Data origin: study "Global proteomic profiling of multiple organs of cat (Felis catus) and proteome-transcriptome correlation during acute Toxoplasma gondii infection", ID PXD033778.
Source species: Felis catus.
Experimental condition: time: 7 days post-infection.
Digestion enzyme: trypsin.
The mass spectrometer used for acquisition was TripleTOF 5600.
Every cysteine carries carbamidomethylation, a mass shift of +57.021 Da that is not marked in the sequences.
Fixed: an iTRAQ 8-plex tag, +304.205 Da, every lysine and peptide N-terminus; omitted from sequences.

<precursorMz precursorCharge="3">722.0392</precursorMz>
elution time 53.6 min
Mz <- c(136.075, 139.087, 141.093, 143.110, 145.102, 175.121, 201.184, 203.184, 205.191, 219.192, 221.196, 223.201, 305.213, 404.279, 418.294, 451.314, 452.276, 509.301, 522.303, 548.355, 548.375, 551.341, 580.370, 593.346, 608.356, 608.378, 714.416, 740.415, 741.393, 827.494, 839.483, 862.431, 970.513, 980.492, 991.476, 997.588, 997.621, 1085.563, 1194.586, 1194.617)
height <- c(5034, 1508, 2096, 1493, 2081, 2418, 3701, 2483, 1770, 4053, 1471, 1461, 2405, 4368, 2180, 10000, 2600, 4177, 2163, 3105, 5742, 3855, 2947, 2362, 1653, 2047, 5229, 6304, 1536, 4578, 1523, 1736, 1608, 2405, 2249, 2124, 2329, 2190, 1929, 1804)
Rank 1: FGVEQDVDMVFASFIR
ID confidence: 0.99
Molecular formula: C92[13C]7H150N23[15N]O28S; Mass error: -0.9 ppm; Intensity explained: 32%; Bonds covered: 11 of 15; Protein: Pyruvate kinase PKM (PKM, P11979); Position in protein: 231-246; Order taken from the database: E4-D6, S13-I15
Assigned peaks: 175.121 y1, 522.303 y4, 593.346 y5, 740.415 y6, 839.483 y7, 970.513 y8, 1085.563 y9, 452.276 b1, 509.301 b2, 608.378 b3, 980.492 b6, 1194.586 b8, 580.370 a3, 305.213 intact tag